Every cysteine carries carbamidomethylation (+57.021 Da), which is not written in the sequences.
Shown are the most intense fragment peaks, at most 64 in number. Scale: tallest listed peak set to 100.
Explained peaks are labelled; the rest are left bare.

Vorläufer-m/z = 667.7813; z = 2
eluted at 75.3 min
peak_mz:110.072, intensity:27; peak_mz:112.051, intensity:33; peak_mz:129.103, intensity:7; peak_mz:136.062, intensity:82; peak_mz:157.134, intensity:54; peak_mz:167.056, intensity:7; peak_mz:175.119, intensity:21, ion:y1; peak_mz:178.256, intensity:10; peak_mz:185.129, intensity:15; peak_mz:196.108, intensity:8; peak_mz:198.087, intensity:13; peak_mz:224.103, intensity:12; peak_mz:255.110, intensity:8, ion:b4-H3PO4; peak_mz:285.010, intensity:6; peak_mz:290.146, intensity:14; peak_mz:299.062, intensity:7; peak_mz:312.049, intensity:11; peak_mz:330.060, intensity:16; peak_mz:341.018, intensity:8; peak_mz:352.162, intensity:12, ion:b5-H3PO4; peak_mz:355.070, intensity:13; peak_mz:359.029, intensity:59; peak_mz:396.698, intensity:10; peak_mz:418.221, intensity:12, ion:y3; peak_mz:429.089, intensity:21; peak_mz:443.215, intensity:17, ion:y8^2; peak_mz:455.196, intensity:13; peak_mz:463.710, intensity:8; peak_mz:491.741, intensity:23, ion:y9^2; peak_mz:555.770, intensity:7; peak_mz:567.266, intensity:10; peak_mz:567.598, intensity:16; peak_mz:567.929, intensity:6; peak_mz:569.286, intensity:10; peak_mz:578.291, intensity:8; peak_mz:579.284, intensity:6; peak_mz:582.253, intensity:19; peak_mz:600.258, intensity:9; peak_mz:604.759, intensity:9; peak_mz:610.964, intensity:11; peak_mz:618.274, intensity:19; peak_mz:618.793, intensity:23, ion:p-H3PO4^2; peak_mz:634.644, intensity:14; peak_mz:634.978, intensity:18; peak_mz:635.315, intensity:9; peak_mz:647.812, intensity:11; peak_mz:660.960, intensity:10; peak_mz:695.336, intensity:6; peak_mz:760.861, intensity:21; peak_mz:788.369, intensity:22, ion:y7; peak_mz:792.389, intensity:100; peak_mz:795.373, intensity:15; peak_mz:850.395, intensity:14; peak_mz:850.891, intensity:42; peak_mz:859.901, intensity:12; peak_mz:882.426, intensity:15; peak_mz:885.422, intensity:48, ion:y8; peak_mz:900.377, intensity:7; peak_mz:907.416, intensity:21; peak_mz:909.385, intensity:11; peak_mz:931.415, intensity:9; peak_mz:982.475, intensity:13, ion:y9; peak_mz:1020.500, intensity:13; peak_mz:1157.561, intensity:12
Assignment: GAGS(ph)PPPASDWGR
Match confidence: good
Modifications: phosphorylation on S4; Calculated monoisotopic mass: 1333.5452 Da; Error: +2.1 ppm; Cleavages seen: 5 of 12; Protein: F-box only protein 4 (Fbxo4, Q8CHQ0); Residues: 8-20; Protein's organism: Mus musculus; Measured neutral mass: 1333.548 Da; Residues whose order the peaks leave open: G1-S4, P7-D10, W11-G12

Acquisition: The origin of the sample is Mus musculus. Sample conditions: material: cerebellar neural progenitor cells (primary culture); extract: phosphopeptides. Protease for the digest: trypsin. The instrument used was LTQ Orbitrap Elite.